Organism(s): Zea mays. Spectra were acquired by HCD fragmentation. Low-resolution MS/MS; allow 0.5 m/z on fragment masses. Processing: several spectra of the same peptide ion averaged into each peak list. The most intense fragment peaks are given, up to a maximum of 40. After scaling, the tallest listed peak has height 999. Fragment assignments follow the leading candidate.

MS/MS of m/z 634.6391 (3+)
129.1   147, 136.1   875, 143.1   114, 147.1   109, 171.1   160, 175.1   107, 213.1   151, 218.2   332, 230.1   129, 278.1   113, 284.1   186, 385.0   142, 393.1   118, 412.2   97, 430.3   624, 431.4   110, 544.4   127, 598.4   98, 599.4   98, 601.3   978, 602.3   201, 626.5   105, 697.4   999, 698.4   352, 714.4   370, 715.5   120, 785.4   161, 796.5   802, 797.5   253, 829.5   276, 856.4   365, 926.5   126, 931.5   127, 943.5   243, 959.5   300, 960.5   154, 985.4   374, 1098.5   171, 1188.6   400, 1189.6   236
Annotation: y1 +K (147.1); y2 +A (218.2); y4 +PD (430.3); y5 +N (544.4); y6 +G (601.3); y7 +L (714.4); y8 +D (829.5); y9 +N (943.5); b5 (697.4); b6 +V (796.5); b7 +Y (959.5); b9 +ND (1188.6); b13^2 (785.4); y1-18 (129.1); y4-18 (412.2); y9-17 (926.5); a7 (931.5); immonium Y (136.1); y4 M+1 (431.4); y6 M+1 (602.3); b5 M+1 (698.4); y7 M+1 (715.5); b6 M+1 (797.5); b7 M+1 (960.5); b9 M+1 (1189.6)
Peptide candidates:
#1 VYRYDVYNDLGNPDAK (almost certain)
Matched intensity: 78%
Backbone bonds with an ion: 11 of 15